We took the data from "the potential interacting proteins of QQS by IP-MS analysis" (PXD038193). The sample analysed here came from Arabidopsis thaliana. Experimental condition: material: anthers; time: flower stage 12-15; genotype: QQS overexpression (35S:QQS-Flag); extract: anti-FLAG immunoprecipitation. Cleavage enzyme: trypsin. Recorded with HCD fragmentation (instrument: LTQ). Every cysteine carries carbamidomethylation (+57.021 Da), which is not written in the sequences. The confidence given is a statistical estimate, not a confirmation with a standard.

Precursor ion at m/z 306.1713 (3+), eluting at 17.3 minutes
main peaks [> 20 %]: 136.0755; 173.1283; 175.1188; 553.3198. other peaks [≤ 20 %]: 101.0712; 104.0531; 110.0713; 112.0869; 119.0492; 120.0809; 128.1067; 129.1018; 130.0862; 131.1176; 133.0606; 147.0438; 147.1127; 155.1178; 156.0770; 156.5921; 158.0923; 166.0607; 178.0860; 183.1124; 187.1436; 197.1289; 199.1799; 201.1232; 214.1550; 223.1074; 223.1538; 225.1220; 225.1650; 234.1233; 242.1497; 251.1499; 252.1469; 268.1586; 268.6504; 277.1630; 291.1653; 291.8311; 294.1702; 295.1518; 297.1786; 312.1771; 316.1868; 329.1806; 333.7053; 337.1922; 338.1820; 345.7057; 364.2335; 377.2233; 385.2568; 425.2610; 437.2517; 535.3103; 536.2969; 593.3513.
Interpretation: YSLQIHR
Estimated confidence: 99%
Other possibilities: none found
Mods: none; Monoisotopic mass: 915.4926 Da; Mass error: -0.6 ppm; Observed mass: 915.492 Da; Residues the ladder does not order: none
Marked peaks: 101.07 is Imm-Q | 110.07 is Imm-H | 112.09 is Imm-R-NH3 | 136.08 is Imm-Y | 156.59 is y2^2 | 158.09 is y1-NH3 | 173.13 is int(SL-CO) | 175.12 is y1 | 183.11 is int(SL-H2O) | 201.12 is int(SL) | 214.16 is int(LQ-CO) | 223.11 is a2 | 223.15 is int(IH-CO) | 242.15 is int(LQ) | 251.15 is int(IH) | 268.65 is y4-NH3^2 | 277.16 is y4^2 | 295.15 is y2-NH3 | 312.18 is y2 | 329.18 is int(SLQ) | 333.71 is y5^2 | 377.22 is y6^2 | 425.26 is y3 | 535.31 is y4-H2O | 536.30 is y4-NH3 | 553.32 is y4